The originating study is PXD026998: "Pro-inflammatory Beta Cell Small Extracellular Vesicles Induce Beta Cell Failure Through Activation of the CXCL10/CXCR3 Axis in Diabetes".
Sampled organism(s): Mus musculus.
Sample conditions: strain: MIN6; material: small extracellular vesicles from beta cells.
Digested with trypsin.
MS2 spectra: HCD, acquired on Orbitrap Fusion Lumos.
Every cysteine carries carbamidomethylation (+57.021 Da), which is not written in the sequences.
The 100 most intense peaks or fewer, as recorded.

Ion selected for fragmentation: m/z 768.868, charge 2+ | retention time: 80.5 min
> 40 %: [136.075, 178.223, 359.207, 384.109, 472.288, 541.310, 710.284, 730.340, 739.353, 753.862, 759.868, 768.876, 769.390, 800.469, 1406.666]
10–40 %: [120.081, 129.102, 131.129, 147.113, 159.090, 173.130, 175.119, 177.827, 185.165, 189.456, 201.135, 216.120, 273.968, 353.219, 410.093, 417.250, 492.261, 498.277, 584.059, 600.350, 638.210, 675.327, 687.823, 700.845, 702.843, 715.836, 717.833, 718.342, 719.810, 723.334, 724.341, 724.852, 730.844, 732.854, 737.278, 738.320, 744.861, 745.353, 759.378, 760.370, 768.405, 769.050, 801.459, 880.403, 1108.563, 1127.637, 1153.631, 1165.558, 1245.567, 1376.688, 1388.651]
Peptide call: ELNLDVSIQLPSR with an iron(III) ion in place of three protons (+52.911 Da); the site is not settled
Assignment confidence: 90%
Other candidates: -
Protein: Complement C3 (C3, Q2UVX4)
Location: 1290-1302
Taxon: Bos taurus
Neutral mass: 1535.721 Da
Fragment matches: 175.119 = y1, 359.207 = y3, 410.093 = b3, 472.288 = y4, 600.350 = y5, 638.210 = b5, 737.278 = b6, 759.868 = p-H2O 2+, 760.370 = p-H2O 2+ isotope, 768.876 = p 2+, 800.469 = y7, 1127.637 = y10